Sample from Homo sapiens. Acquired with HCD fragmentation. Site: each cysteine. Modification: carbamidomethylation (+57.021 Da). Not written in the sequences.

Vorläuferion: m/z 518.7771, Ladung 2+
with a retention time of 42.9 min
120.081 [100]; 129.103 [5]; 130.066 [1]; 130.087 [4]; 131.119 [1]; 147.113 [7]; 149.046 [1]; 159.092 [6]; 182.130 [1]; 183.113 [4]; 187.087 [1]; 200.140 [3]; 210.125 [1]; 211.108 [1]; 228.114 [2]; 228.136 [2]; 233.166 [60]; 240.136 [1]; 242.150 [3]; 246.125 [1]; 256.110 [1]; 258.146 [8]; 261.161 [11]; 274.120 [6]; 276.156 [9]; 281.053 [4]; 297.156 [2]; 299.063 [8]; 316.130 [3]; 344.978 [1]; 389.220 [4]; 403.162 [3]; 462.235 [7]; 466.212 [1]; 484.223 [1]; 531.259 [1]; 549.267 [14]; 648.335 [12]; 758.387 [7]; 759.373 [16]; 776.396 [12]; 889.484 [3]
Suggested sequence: FLQVSWEK (prob. 99%)
Mods: none | Chemical formula: C50H73N11O13 | Calculated monoisotopic mass: 1035.5389 Da | Cleavages seen: 7 of 7 | Protein's organism: Homo sapiens | Precursor neutral mass: 1035.540 Da | Residues whose order the peaks leave open: none
Peak annotations:
| m/z | ion |
|---|---|
| 120.081 | immonium F |
| 129.103 | y_1-H2O+ |
| 130.087 | y_1-NH3+ |
| 147.113 | y_1+ |
| 159.092 | immonium W |
| 200.140 | int QV-CO |
| 228.136 | int QV |
| 233.166 | a_2+ |
| 242.150 | int LQ |
| 246.125 | int SW-CO |
| 256.110 | int SW-H2O |
| 258.146 | y_2-H2O+ |
| 261.161 | b_2+ |
| 274.120 | int SW |
| 276.156 | y_2+ |
| 316.130 | int WE |
| 389.220 | b_3+ |
| 403.162 | int SWE |
| 462.235 | y_3+ |
| 531.259 | y_4-H2O+ |
| 549.267 | y_4+ |
| 648.335 | y_5+ |
| 758.387 | y_6-H2O+ |
| 759.373 | y_6-NH3+ |
| 776.396 | y_6+ |
| 889.484 | y_7+ |